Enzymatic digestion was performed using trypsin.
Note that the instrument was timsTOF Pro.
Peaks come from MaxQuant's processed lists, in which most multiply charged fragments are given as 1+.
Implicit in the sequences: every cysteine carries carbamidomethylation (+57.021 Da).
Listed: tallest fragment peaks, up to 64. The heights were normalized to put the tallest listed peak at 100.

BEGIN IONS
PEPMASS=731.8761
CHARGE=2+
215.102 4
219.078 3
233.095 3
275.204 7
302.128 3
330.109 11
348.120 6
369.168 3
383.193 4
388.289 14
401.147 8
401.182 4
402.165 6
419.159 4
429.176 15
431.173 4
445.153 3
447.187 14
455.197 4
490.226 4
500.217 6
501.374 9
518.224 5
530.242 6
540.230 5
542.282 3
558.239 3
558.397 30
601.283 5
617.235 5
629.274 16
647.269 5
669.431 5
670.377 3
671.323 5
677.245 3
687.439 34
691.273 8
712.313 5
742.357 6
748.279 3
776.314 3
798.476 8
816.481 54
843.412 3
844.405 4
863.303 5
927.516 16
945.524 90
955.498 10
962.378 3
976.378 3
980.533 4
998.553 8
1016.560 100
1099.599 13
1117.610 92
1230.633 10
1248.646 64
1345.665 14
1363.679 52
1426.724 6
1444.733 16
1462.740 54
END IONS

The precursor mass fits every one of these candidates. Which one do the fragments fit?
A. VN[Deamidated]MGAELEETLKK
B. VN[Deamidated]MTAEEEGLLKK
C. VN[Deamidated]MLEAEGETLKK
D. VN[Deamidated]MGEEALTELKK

B
Compare the matched b and y ions: 6 for A, 17 for B, 6 for C and 6 for D.

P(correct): 0.98
Fragment annotation:
ion	m/z
b2	215.102
MT internal	233.095
y2	275.204
N[Deamidated]MT-H2O internal	330.109
N[Deamidated]MT internal	348.120
y3	388.289
N[Deamidated]MTA internal	419.159
b4-H2O	429.176
TAEE internal	431.173
EEEG internal	445.153
b4	447.187
b5-H2O	500.217
y4	501.374
b5	518.224
y5	558.397
b6	647.269
y6-H2O	669.431
y6	687.439
b7	776.314
y7-H2O	798.476
y7	816.481
y8-H2O	927.516
y8	945.524
b9	962.378
y9-H2O	998.553
y9	1016.560
y10-H2O	1099.599
y10	1117.610
y11-H2O	1230.633
y11	1248.646
y12-H2O	1345.665
y12	1363.679
precursor	1462.740